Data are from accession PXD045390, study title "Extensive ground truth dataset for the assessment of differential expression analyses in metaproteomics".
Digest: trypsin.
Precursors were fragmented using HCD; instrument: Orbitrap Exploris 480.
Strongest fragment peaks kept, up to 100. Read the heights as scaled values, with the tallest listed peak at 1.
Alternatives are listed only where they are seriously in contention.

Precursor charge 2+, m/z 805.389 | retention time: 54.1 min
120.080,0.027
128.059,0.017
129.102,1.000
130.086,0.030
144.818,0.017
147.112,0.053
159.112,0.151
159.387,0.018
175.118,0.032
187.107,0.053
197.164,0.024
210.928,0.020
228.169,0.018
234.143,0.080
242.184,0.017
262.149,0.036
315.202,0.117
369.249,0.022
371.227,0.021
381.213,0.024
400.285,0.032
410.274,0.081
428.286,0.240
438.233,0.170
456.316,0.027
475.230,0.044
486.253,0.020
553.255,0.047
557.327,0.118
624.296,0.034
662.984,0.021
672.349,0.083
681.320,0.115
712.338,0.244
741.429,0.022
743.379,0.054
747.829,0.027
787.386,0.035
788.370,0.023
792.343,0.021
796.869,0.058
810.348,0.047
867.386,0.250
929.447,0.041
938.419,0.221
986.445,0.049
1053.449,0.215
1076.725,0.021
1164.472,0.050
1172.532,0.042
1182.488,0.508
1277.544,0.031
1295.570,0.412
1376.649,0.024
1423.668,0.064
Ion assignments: Imm-F 120.08 | y(1)-H2O+ 129.10 | y(1)-NH3+ 130.09 | y(1)+ 147.11 | a(2)+ 159.11 | b(2)+ 187.11 | VK internal 228.17 | y(2)+ 234.14 | KI internal 242.18 | b(3)+ 315.20 | KIE internal 371.23 | y(3)+ 381.21 | b(4)-H2O+ 410.27 | b(4)+ 428.29 | y(4)+ 438.23 | KIED internal 486.25 | y(5)+ 553.26 | b(5)+ 557.33 | y(6)+ 624.30 | b(6)+ 672.35 | y(7)+ 681.32 | y(14)++ 712.34 | b(7)+ 743.38 | y(8)-H2O+ 792.34 | parent-NH3++ 796.87 | y(8)+ 810.35 | y(9)+ 867.39 | b(9)+ 929.45 | y(10)+ 938.42 | y(11)+ 1053.45 | y(12)-H2O+ 1164.47 | b(12)+ 1172.53 | y(12)+ 1182.49 | y(13)-H2O+ 1277.54 | y(13)+ 1295.57 | b(14)+ 1376.65 | y(14)+ 1423.67
Peptide matches:
#1 SVKIEDAGEGADGFSK (prob. 0.99)
Mods: none
Theoretical neutral mass: 1608.7631 Da
Intensity explained: 91%
Backbone bonds with an ion: 14 of 15
Measured neutral mass: 1608.763 Da